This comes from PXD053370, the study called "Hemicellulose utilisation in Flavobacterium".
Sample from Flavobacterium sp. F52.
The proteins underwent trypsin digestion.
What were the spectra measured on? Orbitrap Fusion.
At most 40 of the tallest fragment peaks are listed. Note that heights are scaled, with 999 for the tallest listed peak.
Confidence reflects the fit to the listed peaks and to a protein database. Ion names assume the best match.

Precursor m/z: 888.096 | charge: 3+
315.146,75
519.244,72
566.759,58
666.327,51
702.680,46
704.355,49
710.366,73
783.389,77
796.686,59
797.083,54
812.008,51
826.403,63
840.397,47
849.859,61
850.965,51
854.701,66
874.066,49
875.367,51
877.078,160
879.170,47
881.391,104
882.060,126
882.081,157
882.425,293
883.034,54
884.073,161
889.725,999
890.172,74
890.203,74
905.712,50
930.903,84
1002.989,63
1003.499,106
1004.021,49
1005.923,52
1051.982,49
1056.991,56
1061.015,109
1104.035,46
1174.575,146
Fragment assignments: {"y13++": 710.366, "y19++": 1002.989, "y22++": 1174.575, "y22+++": 783.389, "b2": 315.146, "y20-NH3++": 1051.982, "prec-H2O+++": 882.081, "prec-NH3+++": 882.425, "y19++ M+1": 1003.499}
Shortlist:
1) WQDLN(+0.98)GDGKIDGNDRDFLGTSLPK (prob. 40%)
2) anything else (prob. 60%)